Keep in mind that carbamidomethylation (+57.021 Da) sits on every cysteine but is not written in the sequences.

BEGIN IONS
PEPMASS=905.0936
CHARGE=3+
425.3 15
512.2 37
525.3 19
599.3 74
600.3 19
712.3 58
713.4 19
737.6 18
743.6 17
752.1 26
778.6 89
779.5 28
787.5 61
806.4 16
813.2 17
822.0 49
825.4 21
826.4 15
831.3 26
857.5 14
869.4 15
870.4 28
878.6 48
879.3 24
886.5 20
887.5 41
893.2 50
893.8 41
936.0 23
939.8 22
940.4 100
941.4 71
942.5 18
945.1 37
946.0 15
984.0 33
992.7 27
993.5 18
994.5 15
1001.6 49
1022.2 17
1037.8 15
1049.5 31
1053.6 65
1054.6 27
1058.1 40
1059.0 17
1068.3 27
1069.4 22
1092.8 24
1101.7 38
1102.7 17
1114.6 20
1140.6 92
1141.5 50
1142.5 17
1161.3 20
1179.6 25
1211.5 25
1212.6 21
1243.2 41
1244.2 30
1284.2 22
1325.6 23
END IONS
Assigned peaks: y3 = 425.3; y4 = 512.2; y5 = 599.3; y6 = 712.3; y7 = 825.4; y8 = 940.4; y9 = 1053.6; y10 = 1140.6; y11 = 1211.5; y12 = 1325.6; y18 2+ = 1022.2; y23 2+ = 1243.2; b14 2+ = 752.1; b15 2+ = 787.5; b16 2+ = 831.3; b17 2+ = 887.5; b18 2+ = 945.1; b19 2+ = 1001.6; b20 2+ = 1058.1; b21 2+ = 1101.7; b18-H2O 2+ = 936.0; a9 = 869.4; y5 iso1 = 600.3; y6 iso1 = 713.4; y7 iso1 = 826.4; y8 iso1 = 941.4; y9 iso1 = 1054.6; y10 iso1 = 1141.5; y11 iso1 = 1212.6
ID: EVGAGEKPENDDFNASLDILSSFMK (high, 99%)
Chemical formula: C117H181N29O43S | Share of listed intensity explained: 56% | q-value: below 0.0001 | Taxon: Magallana gigas | Order not fixed by the main ion series: E1-V2, G3-K7, P8-F13, F23-K25

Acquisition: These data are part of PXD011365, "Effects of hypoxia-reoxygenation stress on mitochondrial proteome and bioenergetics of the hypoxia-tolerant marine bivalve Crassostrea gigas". Biological source: Magallana gigas. Sample details: material: gill mitochondria; extract: phosphoprotein-enriched mitochondrial proteins. The peptides come from proteins digested with trypsin. Fragments were measured at unit resolution, so match them within 0.5 m/z.